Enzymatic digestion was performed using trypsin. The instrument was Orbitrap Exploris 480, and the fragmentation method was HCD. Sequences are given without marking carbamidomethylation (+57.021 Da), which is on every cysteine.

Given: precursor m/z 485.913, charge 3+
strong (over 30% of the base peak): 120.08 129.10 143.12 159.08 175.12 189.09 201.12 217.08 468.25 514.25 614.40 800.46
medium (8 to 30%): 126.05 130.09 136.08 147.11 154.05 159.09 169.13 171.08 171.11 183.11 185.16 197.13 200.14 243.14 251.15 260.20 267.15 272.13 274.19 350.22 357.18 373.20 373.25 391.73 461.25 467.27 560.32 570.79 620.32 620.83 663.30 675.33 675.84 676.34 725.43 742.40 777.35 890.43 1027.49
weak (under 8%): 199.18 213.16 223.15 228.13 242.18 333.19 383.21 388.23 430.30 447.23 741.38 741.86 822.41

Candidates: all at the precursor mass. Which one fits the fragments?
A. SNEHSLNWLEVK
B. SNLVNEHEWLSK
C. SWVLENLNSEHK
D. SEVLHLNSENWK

D, peptide SEVLHLNSENWK. Per candidate, the matched b and y ions number 1 for A, 1 for B, 1 for C and 11 for D.

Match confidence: almost certain
Fragment annotation: y1 at 147.11, y2 at 333.19, y3 at 447.23, y5 at 663.30, y6 at 777.35, y7 at 890.43, y8 at 1027.49, y8^2 at 514.25, y9^2 at 570.79, y10^2 at 620.32, b2 at 217.08, y1-18 at 129.10, y1-17 at 130.09, y11-18^2 at 675.84, a2 at 189.09, internal VLH at 350.22, immonium W at 159.09, y11-18^2 iso1 at 676.34